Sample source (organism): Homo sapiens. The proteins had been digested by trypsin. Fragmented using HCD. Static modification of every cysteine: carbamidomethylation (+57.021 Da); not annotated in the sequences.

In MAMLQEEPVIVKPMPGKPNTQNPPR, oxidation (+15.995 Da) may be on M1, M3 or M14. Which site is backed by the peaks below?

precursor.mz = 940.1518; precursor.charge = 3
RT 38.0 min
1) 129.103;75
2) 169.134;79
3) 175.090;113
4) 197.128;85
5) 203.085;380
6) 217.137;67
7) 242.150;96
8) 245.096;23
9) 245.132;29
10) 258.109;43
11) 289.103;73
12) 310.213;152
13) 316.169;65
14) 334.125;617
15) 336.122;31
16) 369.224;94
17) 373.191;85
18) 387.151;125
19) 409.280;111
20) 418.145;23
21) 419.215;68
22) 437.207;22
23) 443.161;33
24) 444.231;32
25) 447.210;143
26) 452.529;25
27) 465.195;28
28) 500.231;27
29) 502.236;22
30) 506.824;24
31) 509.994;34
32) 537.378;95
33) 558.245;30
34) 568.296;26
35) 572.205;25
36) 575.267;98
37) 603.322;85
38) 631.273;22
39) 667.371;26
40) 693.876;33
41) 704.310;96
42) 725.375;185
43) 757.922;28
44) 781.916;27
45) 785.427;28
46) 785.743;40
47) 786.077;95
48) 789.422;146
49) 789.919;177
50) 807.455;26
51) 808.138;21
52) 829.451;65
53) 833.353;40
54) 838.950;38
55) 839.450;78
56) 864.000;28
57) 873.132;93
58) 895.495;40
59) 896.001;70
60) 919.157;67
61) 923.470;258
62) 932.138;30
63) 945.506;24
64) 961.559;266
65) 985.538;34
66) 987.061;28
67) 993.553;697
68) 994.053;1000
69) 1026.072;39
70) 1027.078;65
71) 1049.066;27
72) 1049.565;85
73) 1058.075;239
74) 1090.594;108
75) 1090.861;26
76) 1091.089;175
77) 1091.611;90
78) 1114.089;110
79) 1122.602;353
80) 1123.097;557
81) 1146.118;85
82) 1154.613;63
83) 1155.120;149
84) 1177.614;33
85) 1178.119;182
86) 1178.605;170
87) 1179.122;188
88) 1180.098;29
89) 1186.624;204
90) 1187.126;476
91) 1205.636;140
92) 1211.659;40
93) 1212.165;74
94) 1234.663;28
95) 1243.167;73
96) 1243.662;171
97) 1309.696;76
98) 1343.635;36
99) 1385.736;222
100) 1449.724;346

M14, not M3, is consistent with b3 at 334.125, y18++ at 993.553 and y20++ at 1122.602. Evidence: b2 at 203.085, b3 at 334.125 and y18++ at 993.553. Fits M14. Does not fit M1. It is on M14, making the peptide MAMLQEEPVIVKPM(ox)PGKPNTQNPPR.

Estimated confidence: confident, 99%
Assigned peaks:
- y3, 369.22
- y8, 923.47
- y11, 1205.64
- y11++, 603.32
- y13, 1449.72
- y13++, 725.38
- y14++, 789.42
- y15++, 838.95
- y16++, 895.50
- y18++, 993.55
- y19++, 1058.08
- y20++, 1122.60
- y21++, 1186.62
- y22++, 1243.17
- b2, 203.09
- b3, 334.13
- b4, 447.21
- b5, 575.27
- b6, 704.31
- b7, 833.35
- y13-CH4SO, 1385.74
- y18-CH4SO++, 961.56
- y19-CH4SO++, 1026.07
- y19-H2O++, 1049.07
- y19-NH3++, 1049.57
- y20-CH4SO++, 1090.59
- y20-NH3++, 1114.09
- y21-H2O++, 1177.61
- y21-NH3++, 1178.12
- y22-NH3++, 1234.66
- b5-NH3, 558.25
- a2, 175.09
- a4, 419.22
- internal PV-CO, 169.13
- internal PV, 197.13
- internal ML-CO, 217.14
- internal LQ, 242.15
- internal PM(ox), 245.10
- internal ML, 245.13
- internal QE, 258.11
- internal PVI, 310.21
- internal AML, 316.17
- internal MLQ, 373.19
- internal QEE, 387.15
- internal PVIV, 409.28
- internal AMLQ, 444.23
- internal MLQE, 502.24
- internal PVIVK, 537.38
- y14++ isotope, 789.92
- y16++ isotope, 896.00
- y18++ isotope, 994.05
- y20-CH4SO++ isotope, 1091.09
- y20++ isotope, 1123.10
- y21++ isotope, 1187.13
- y22++ isotope, 1243.66